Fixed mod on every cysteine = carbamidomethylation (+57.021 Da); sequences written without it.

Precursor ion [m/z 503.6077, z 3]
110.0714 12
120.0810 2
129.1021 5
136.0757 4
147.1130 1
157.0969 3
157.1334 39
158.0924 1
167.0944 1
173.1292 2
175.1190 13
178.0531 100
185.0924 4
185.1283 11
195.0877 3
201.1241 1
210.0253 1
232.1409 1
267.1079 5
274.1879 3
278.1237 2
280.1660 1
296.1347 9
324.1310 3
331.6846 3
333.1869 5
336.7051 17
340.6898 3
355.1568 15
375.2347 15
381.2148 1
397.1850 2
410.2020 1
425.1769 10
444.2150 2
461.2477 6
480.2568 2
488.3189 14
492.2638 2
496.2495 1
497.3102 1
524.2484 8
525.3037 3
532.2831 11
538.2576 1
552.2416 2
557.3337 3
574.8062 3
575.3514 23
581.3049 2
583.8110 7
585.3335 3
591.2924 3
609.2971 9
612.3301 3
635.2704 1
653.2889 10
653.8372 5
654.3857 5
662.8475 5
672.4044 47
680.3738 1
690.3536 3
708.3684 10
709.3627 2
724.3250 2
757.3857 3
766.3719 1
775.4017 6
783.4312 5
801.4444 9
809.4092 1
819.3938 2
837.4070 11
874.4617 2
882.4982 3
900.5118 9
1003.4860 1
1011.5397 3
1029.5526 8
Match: ALTGHEVEPSLTVR
ID confidence: 99%
Modified residues: none
Monoisotopic mass: 1507.7995 Da
Mass error: +1.2 ppm
Matched intensity: 62%
Cleavages seen: 11 of 13
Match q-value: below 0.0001
Protein match: Serine/threonine protein phosphatase PstP (RAM_00275, A0A9R0U4L3)
Position in protein: 162-175
Assigned peaks:
mz,ion
110.0714,imm. H
157.0969,internal-PS-CO
157.1334,a2
158.0924,y1-NH3
167.0944,internal-GH-CO
173.1292,internal-SL-CO
175.1190,y1
185.0924,internal-PS
185.1283,b2
195.0877,internal-GH
201.1241,internal-SL
267.1079,internal-HE
274.1879,y2
278.1237,internal-TGH-H2O
296.1347,internal-TGH
324.1310,internal-GHE
336.7051,y6(2+)
375.2347,y3
410.2020,b8-H2O(2+)
425.1769,internal-TGHE
480.2568,b5
488.3189,y4
557.3337,y5-H2O
574.8062,y10-H2O(2+)
575.3514,y5
581.3049,a6
583.8110,y10(2+)
591.2924,b6-H2O
609.2971,b6
653.8372,y12-H2O(2+)
654.3857,y6-H2O
662.8475,y12(2+)
672.4044,y6
680.3738,a7
690.3536,b7-H2O
708.3684,b7
783.4312,y7-H2O
801.4444,y7
809.4092,a8
819.3938,b8-H2O
837.4070,b8
882.4982,y8-H2O
900.5118,y8
1003.4860,b10-H2O
1011.5397,y9-H2O
1029.5526,y9

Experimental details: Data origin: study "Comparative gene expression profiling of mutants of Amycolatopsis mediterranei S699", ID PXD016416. The material is from Amycolatopsis mediterranei S699. Sample details: material: cells. enzyme=trypsin. The instrument in this experiment was Q Exactive.